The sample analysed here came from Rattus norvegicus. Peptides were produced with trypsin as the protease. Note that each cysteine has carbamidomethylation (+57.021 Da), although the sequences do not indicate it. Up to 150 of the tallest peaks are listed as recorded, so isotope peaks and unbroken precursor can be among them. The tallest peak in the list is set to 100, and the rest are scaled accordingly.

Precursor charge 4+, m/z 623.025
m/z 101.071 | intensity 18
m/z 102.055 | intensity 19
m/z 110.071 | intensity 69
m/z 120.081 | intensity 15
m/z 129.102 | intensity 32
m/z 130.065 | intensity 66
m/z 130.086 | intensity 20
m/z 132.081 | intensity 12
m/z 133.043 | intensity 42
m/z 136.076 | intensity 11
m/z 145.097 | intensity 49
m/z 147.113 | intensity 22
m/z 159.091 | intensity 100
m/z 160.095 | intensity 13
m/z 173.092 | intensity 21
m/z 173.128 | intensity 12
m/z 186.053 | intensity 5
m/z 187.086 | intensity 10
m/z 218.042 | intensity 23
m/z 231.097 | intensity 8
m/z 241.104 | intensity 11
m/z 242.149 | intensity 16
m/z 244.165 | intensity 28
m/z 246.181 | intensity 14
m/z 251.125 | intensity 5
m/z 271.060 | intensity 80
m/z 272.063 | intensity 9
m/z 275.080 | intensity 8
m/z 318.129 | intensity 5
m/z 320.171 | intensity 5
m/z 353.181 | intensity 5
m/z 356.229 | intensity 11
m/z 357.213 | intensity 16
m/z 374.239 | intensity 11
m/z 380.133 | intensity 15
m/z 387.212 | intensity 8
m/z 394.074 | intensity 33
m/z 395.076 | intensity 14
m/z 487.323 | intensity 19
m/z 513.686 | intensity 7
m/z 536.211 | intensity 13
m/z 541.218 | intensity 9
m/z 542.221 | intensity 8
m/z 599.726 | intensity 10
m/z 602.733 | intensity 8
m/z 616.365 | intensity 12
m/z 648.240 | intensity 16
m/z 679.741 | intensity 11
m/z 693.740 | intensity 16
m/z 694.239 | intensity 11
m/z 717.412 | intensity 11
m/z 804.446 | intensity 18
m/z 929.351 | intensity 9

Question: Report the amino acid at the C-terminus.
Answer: It is lysine (K).

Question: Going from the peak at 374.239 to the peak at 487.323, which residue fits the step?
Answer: Subtraction gives 113.084, which matches the residue mass of leucine or isoleucine (L/I) (113.084).

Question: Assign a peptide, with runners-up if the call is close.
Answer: TACAHWSDHCCLWSTEIQVK 99%

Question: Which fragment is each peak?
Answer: immonium Q at 101.071 | immonium E at 102.055 | immonium H at 110.071 | y1-H2O at 129.102 | y1-NH3 at 130.086 | immonium C(cam) at 133.043 | a2 at 145.097 | y1 at 147.113 | immonium W at 159.091 | immonium W isotope at 160.095 | b2 at 173.092 | int TE at 231.097 | int IQ at 242.149 | y4++ at 244.165 | y2 at 246.181 | int STE at 318.129 | y3-H2O at 356.229 | y3-NH3 at 357.213 | y3 at 374.239 | y4 at 487.323 | b5 at 541.218 | y5 at 616.365 | b11++ at 693.740 | b11++ isotope at 694.239 | y6 at 717.412 | y7 at 804.446 | b8 at 929.351

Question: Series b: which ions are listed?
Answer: b2, b5, b8 and b11.

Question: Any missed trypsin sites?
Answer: None present.

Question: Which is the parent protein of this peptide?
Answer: Uromodulin (Umod, P27590), residues 249 to 268.

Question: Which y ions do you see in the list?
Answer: y1, y2, y3, y4, y5, y6 and y7.